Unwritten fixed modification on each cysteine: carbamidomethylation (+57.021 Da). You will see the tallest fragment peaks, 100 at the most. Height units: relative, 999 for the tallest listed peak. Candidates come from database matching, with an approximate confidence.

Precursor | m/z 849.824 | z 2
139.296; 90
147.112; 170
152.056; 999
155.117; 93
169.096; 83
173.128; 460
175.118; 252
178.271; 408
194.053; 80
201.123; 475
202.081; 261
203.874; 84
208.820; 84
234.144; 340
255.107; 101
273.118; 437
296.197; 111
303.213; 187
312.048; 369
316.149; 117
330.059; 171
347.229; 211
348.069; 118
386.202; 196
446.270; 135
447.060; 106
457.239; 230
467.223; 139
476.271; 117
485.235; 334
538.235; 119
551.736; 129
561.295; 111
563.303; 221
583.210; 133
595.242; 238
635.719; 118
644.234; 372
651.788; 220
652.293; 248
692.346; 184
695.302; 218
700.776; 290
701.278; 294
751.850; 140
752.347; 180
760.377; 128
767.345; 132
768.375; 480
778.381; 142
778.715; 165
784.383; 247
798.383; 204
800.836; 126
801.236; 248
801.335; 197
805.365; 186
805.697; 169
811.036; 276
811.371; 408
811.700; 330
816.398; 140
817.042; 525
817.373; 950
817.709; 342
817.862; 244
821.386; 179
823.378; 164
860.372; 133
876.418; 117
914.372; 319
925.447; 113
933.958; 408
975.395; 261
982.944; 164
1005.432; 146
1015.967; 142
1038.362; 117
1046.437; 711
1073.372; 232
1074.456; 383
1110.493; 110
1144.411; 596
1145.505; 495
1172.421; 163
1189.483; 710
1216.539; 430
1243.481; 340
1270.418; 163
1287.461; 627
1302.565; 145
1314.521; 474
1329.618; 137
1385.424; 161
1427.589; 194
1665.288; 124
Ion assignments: y(1) +K at 147.112, y(2) +S at 234.144, y(3) +L at 347.229, y(4) +E at 476.271, y(5) +S at 563.303, y(6) +E at 692.346, y(7) +E at 821.386, y(10) +S(+79.97)S(+79.97)D at 1270.418, y(10)^2 at 635.719, y(11) +D at 1385.424, b(2) +IS at 201.123, y(9)-H3PO4 at 1005.432, y(10)-H3PO4 at 1172.421, y(11)-H3PO4 at 1287.461, y(11)-H3PO4^2 at 644.234, y(12)-H3PO4^2 at 700.776, b(3)-H2O at 296.197, b(9)-H3PO4 at 1038.362, a(2) at 173.128, parent-H3PO4^2 at 800.836, y(12)-H3PO4^2 iso1 at 701.278, parent-H3PO4^2 iso1 at 801.335
Proposed sequence: ISIDS(+79.97)S(+79.97)DEESELSK
Confidence in the match: 0.99
Molecular formula: C62H105N15O36P2
Explained intensity: 22%

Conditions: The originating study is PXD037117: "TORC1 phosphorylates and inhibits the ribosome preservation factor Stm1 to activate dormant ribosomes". The study's record names Saccharomyces cerevisiae and Homo sapiens. Sample details: extract: phosphopeptides (Fe(III)-IMAC enrichment). These spectra were measured on Orbitrap Fusion Lumos.